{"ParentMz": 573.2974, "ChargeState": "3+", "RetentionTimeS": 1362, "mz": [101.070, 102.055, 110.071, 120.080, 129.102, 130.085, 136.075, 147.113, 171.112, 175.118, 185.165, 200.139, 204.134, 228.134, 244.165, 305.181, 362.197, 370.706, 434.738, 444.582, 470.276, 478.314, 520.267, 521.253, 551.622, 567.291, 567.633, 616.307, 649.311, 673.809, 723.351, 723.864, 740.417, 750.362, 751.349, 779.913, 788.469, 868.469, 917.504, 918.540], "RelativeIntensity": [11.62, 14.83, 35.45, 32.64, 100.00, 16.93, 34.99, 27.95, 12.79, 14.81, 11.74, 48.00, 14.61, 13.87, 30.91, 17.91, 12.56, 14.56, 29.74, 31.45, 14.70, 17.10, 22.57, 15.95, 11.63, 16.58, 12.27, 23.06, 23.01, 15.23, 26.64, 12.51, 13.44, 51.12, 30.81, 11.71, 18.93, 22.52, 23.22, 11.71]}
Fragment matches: 147.113: y1; 204.134: y2; 305.181: y3; 520.267: y5; 649.311: y6; 750.362: y7; 478.314: b4; 740.417: b6; 370.706: b6++; 868.469: b7; 434.738: b7++; 129.102: y1-H2O; 130.085: y1-NH3; 362.197: b6-NH3++; 567.291: prec-NH3+++; 101.070: Q immonium; 102.055: E immonium; 110.071: H immonium; 120.080: F immonium
Peptide: KVLHFDQVTENTTGK as its M+1 isotope [0.85]
PTMs: none | Elemental formula: C75H121N21O25 | Matched intensity: 54% | Cleavages seen: 9 of 14 | Species: Homo sapiens | Residues the ladder does not order: K1-H4, F5-D6, N11-T12

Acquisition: The material is from Homo sapiens. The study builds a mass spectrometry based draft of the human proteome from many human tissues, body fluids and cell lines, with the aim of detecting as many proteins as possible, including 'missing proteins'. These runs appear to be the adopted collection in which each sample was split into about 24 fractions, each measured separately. Protease for the digest: trypsin. Ions fragmented via HCD.